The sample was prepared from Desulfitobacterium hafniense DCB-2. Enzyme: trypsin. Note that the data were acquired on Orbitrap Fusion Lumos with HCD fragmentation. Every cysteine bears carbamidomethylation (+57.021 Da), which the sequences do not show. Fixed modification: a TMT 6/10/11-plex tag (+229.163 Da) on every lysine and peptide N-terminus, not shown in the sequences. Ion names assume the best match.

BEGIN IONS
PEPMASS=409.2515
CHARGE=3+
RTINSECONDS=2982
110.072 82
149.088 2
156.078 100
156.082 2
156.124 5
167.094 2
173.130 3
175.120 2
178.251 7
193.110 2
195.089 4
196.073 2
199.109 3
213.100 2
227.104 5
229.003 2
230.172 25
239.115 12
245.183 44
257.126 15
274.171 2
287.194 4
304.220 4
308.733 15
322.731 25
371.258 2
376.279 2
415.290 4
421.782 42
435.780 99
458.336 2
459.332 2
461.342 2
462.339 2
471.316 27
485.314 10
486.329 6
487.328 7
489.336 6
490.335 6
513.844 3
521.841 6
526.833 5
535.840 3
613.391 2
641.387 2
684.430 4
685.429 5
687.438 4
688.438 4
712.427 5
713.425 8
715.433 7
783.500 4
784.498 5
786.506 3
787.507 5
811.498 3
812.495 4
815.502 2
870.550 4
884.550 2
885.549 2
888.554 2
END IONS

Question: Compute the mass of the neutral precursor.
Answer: From (m/z − 1.00728) × 3 we get 1224.733 Da.

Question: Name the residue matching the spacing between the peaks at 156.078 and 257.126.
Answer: The gap is 101.048, which matches threonine (T), residue mass 101.048.

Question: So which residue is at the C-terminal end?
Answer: H (histidine).

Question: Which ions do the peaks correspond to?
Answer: 156.08 [y1], 257.13 [y2], 287.19 [b1], 322.73 [b2++], 371.26 [b3++], 870.55 [b4], 435.78 [b4++], 485.31 [b5++], 535.84 [b6++], 239.12 [y2-H2O], 526.83 [b6-H2O++], 199.11 [int. PE-CO], 227.10 [int. PE], 110.07 [imm H], 230.17 [tag ion]

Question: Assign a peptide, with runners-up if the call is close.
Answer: GKPEVTH
Match confidence: 95%

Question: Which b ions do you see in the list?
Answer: b1, b2, b3, b4, b5 and b6.

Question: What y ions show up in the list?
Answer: y1 and y2.